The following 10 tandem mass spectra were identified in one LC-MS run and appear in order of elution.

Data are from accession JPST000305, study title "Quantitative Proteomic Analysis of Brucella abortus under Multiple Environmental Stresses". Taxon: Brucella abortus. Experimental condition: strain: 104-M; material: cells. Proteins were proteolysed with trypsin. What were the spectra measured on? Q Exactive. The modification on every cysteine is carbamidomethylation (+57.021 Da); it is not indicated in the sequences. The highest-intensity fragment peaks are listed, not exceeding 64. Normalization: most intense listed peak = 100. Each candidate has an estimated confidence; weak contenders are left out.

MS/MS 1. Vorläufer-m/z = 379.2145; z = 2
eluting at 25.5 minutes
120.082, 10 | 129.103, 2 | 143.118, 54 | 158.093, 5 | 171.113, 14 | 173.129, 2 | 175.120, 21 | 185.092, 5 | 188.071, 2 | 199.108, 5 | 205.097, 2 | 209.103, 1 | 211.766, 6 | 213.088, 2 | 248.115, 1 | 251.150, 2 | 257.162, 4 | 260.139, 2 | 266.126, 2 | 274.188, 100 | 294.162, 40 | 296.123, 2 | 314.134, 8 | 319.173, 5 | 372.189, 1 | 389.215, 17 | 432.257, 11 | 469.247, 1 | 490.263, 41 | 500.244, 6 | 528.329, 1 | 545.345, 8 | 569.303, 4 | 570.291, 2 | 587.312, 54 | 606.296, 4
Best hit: GLPTDVR 99%
Precursor mass error: +1.9 ppm | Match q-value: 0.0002 | From protein: Catalase (katA, P0A327)
Assignments: 143.118 a2; 158.093 y1-NH3; 171.113 b2; 175.120 y1; 199.108 int(PT); 257.162 y2-NH3; 274.188 y2; 294.162 y5++; 296.123 int(PTD-H2O); 314.134 int(PTD); 372.189 y3-NH3; 389.215 y3; 490.263 y4; 569.303 y5-H2O; 570.291 y5-NH3; 587.312 y5

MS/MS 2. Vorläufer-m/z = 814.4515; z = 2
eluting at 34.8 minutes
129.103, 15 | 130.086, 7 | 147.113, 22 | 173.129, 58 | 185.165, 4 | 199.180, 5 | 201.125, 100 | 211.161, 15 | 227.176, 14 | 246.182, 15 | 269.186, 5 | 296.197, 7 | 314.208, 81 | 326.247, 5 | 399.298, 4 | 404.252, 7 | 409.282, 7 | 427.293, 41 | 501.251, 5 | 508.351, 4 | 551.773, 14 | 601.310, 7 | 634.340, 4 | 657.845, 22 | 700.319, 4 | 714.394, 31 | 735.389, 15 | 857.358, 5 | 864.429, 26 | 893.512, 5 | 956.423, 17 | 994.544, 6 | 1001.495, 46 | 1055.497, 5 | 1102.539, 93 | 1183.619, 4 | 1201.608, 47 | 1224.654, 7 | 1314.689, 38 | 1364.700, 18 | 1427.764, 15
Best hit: TVILVTHETTESAVK 99%
Precursor mass error: +3.4 ppm | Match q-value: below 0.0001 | From protein: Homoserine dehydrogenase (hom, Q57CM2)
Assignments: 129.103 y1-H2O; 130.086 y1-NH3; 147.113 y1; 173.129 a2; 199.180 int(IL-CO); 201.125 b2; 227.176 int(IL); 246.182 y2; 296.197 b3-H2O; 314.208 b3; 326.247 int(VIL); 399.298 a4; 404.252 y4; 409.282 b4-H2O; 427.293 b4; 501.251 y9++; 508.351 b5-H2O; 551.773 y10++; 601.310 y11++; 634.340 y6; 657.845 y12++; 714.394 y13++; 735.389 y7; 864.429 y8; 893.512 b8; 994.544 b9; 1001.495 y9; 1102.539 y10; 1183.619 y11-H2O; 1201.608 y11; 1224.654 b11; 1314.689 y12; 1364.700 b13-H2O; 1427.764 y13

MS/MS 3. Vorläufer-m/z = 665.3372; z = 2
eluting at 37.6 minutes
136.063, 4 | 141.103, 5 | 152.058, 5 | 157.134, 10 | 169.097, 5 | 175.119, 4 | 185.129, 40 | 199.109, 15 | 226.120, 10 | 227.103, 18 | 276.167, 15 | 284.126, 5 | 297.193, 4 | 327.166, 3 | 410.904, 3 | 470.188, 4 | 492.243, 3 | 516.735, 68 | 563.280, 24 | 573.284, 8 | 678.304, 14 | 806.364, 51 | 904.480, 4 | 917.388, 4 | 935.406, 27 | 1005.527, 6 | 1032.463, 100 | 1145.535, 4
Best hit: LALPEGADASETR 99%
Precursor mass error: +2.0 ppm | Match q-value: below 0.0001 | From protein: Cytosol aminopeptidase family protein (BruAb1_2154, Q57A85)
Assignments: 157.134 a2; 175.119 y1; 185.129 b2; 199.109 int(PE-CO); 227.103 int(PE); 276.167 y2; 284.126 int(PEG); 470.188 int(PEGAD); 492.243 y4; 516.735 y10++; 563.280 y5; 678.304 y6; 806.364 y8; 935.406 y9; 1032.463 y10

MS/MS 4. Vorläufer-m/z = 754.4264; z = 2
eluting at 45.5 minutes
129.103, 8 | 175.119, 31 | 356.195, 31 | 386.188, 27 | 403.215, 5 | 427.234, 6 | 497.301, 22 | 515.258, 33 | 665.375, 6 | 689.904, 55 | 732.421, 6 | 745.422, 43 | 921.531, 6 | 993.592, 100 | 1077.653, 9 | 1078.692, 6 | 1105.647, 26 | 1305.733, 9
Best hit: EGTARPPVLLAPMR 90%
Precursor mass error: +2.8 ppm | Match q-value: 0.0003 | From protein: Uncharacterized protein (BruAb1_1698, Q57BG7)
Assignments: 175.119 y1; 386.188 y3-NH3; 403.215 y3; 497.301 y9++; 515.258 b5; 689.904 y13++; 745.422 prec-H2O++; 921.531 b9; 993.592 y9; 1105.647 b11

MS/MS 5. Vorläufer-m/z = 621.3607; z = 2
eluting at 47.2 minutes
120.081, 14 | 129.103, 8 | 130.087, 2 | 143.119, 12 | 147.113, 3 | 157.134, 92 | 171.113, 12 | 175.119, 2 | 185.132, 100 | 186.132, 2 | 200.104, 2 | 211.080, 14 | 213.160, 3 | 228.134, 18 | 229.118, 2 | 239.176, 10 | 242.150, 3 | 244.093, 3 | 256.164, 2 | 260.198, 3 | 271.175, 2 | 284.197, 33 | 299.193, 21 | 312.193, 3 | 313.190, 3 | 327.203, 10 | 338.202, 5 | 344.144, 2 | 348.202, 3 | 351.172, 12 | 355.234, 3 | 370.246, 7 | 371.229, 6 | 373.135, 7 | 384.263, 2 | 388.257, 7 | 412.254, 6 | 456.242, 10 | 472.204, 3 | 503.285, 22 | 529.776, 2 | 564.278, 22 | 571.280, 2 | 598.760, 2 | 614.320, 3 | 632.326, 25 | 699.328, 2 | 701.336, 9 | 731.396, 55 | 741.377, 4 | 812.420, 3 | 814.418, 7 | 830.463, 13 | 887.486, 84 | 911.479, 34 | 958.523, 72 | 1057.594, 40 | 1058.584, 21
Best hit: AIVAGVVEDQLK 99%
Precursor mass error: +3.3 ppm | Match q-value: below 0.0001 | From protein: Transcription antitermination protein NusB (nusB, Q57DY0)
Assignments: 129.103 y1-H2O; 130.087 y1-NH3; 143.119 int(VA-CO); 147.113 y1; 157.134 a2; 171.113 int(VA); 185.132 b2; 213.160 int(IV); 228.134 int(VAG); 229.118 int(VE); 242.150 int(QL); 244.093 int(DQ); 256.164 int(GVV); 260.198 y2; 284.197 b3; 327.203 int(VAGV); 344.144 int(VED); 355.234 b4; 370.246 y3-H2O; 371.229 y3-NH3; 373.135 int(EDQ); 384.263 a5; 388.257 y3; 412.254 b5; 472.204 int(VEDQ); 503.285 y4; 614.320 y5-H2O; 632.326 y5; 731.396 y6; 830.463 y7; 887.486 y8; 958.523 y9; 1057.594 y10
Probable co-eluting peptide: IAFPLHPEYR (2+), giving 175.119 y1; 564.278 y4; 701.336 y5; 814.418 y6; 911.479 y7

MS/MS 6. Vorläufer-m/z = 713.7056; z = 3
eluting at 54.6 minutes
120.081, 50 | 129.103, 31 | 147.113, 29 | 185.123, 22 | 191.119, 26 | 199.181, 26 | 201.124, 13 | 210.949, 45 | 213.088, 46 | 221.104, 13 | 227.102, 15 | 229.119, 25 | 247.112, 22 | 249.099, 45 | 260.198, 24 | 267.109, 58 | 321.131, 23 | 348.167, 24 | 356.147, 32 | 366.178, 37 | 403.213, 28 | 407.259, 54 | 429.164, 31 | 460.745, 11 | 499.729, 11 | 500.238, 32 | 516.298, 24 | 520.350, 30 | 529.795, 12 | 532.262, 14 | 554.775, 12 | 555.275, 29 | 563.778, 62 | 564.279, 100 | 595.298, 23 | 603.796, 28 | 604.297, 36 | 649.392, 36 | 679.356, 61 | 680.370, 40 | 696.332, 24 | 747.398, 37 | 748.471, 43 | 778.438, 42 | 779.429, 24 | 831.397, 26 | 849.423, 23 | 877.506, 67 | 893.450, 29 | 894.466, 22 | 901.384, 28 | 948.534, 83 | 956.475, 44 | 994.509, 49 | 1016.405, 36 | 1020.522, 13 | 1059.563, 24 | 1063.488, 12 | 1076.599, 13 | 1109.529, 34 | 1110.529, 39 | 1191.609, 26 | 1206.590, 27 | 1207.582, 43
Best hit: EHVKPEEVDQAEVEIFLK 99%
Precursor mass error: +2.5 ppm | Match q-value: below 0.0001 | From protein: Glucose-6-phosphate 1-dehydrogenase (zwf, Q578Q7)
Assignments: 120.081 imm(F); 129.103 y1-H2O; 147.113 y1; 249.099 b2-H2O; 260.198 y2; 267.109 b2; 348.167 b3-H2O; 356.147 int(PEE); 366.178 b3; 407.259 y3; 520.350 y4; 529.795 y9-H2O++; 532.262 b9++; 649.392 y5; 696.332 b12++; 748.471 y6; 831.397 b7-H2O; 849.423 b7; 877.506 y7; 948.534 y8; 1059.563 y9-NH3; 1063.488 b9; 1076.599 y9; 1191.609 y10

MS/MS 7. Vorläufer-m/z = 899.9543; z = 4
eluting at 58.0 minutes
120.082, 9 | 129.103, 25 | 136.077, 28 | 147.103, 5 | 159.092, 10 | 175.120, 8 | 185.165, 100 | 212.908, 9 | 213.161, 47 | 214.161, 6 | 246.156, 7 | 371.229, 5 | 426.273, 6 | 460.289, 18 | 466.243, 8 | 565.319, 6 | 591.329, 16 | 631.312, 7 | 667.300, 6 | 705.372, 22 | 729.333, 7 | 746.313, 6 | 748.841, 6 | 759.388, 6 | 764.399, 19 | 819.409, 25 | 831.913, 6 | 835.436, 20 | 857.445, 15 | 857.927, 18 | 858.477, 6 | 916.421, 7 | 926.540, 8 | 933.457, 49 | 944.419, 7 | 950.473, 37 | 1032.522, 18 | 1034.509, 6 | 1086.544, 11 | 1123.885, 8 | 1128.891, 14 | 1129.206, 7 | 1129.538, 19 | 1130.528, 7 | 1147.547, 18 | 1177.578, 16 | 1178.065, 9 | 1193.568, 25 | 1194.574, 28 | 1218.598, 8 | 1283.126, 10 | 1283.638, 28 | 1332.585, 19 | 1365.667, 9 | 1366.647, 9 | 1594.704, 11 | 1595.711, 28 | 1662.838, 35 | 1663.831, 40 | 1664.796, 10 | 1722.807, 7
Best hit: LVAGGTGRPEGFTEGDYVKPTVFADVNNNMTIAR 90%
Precursor mass error: +4.2 ppm | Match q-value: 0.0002 | From protein: aldehyde dehydrogenase (NAD(+)) (BruAb2_0555, Q578G2)
Assignments: 120.082 imm(F); 136.077 imm(Y); 175.120 y1; 185.165 a2; 213.161 b2; 246.156 y2; 426.273 int(VKPT); 460.289 y4; 591.329 y5; 631.312 int(PTVFAD); 705.372 y6; 819.409 y7; 831.913 y15++; 916.421 y8-NH3; 933.457 y8; 1032.522 y9; 1128.891 y32+++; 1129.538 y10-H2O; 1130.528 y10-NH3; 1147.547 y10; 1177.578 y21++; 1218.598 y11; 1283.126 b25++; 1283.638 b25++ 13C; 1365.667 y12; 1662.838 y15; 1663.831 y15 13C

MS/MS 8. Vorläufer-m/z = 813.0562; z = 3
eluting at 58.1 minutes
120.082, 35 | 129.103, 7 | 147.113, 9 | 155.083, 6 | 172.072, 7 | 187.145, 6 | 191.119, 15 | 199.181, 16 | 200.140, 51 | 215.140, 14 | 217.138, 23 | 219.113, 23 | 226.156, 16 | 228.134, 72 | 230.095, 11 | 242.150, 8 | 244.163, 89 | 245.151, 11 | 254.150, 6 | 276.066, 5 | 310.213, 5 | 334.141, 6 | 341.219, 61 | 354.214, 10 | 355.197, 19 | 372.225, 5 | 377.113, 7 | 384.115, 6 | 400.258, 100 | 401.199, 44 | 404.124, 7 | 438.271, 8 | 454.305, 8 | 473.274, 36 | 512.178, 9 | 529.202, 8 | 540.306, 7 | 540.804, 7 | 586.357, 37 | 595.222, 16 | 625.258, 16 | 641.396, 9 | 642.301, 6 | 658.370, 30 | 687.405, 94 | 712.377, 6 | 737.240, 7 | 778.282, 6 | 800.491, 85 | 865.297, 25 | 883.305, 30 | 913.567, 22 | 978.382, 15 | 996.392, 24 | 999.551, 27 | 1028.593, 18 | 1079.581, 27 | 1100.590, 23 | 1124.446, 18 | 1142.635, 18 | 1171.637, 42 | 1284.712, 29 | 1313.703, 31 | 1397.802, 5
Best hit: FATCDCQLQGNNDLLTLTQPK 99%
Precursor mass error: +2.2 ppm | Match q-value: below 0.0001 | From protein: Methionine synthase (metH, Q57FI9)
Assignments: 120.082 imm(F); 129.103 y1-H2O; 147.113 y1; 172.072 int(GN); 187.145 int(LT-CO); 191.119 a2; 215.140 int(LT); 219.113 b2; 226.156 y2-H2O; 228.134 y4-H2O++; 242.150 int(QL); 244.163 y2; 276.066 int(CD); 354.214 y3-H2O; 355.197 y3-NH3; 372.225 y3; 377.113 int(TCD); 404.124 int(DCQ); 473.274 y4; 586.357 y5; 595.222 b5; 687.405 y6; 712.377 y13-H2O++; 737.240 b6-H2O; 800.491 y7; 865.297 b7-H2O; 883.305 b7; 913.567 y8; 978.382 b8-H2O; 996.392 b8; 1028.593 y9; 1124.446 b9; 1142.635 y10; 1313.703 y12
Probable co-eluting peptide: NIIIATGSDVAGIPGVK (2+), giving 341.219 b3; 400.258 y4; 454.305 b4; 641.396 y7; 999.551 y11; 1100.590 y12; 1171.637 y13; 1284.712 y14; 1397.802 y15

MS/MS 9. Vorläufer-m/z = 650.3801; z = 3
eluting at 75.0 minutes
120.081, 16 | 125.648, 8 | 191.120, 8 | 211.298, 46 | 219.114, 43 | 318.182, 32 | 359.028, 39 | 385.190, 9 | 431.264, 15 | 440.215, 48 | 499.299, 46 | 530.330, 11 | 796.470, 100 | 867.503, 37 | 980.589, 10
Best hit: AFVLVPLNDIAPSLPVGAR 90%
Precursor mass error: +2.0 ppm | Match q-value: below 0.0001 | From protein: 2-amino-4-hydroxy-6-hydroxymethyldihydropteridine pyrophosphokinase (folK, Q57D99)
Assignments: 120.081 imm(F); 191.120 a2; 219.114 b2; 318.182 b3; 431.264 b4; 440.215 int(PLND); 499.299 y5; 530.330 b5; 796.470 y8; 867.503 y9; 980.589 y10

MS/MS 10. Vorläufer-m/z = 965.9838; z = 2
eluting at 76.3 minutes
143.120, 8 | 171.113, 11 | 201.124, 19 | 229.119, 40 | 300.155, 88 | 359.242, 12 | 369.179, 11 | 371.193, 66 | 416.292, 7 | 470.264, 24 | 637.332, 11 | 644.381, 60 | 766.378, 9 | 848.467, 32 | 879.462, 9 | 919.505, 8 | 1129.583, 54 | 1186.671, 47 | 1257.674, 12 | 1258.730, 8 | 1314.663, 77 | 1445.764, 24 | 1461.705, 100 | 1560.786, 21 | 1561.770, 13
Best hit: DLAAVFGQYSLEYDALR 99%
Precursor mass error: +3.0 ppm | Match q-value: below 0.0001 | From protein: Heme transporter BhuA (BruAb1_1345, Q57CF7)
Assignments: 201.124 a2; 229.119 b2; 300.155 b3; 359.242 y3; 371.193 b4; 470.264 b5; 637.332 y5; 766.378 y6; 879.462 y7; 1461.705 y12; 1560.786 y13
Probable co-eluting peptide: GIESVMGAGPLAGFPMLGVK (2+), giving 171.113 b2; 416.292 y4; 644.381 y6; 1186.671 y12; 1445.764 y15